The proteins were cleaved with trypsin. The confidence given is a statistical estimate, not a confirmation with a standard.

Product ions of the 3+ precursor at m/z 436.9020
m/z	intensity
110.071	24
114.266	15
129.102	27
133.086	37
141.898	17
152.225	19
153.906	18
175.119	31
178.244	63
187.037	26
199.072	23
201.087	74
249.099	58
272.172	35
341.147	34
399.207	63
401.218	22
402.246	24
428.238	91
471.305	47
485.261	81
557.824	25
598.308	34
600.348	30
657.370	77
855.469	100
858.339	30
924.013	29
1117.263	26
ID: LPENPTGEAKPR (confidence 99%)
Modifications: none; Molecular formula: C56H93N17O19; Theoretical neutral mass: 1307.6834 Da; Precursor neutral mass: 1307.684 Da
Peaks accounted for:
* 175.12 = y1
* 201.09 = EA internal
* 272.17 = y2
* 341.15 = PEN internal
* 399.21 = y11+++
* 428.24 = y8++
* 471.31 = y4
* 485.26 = y9++
* 598.31 = y11++
* 600.35 = y5
* 657.37 = y6
* 855.47 = y8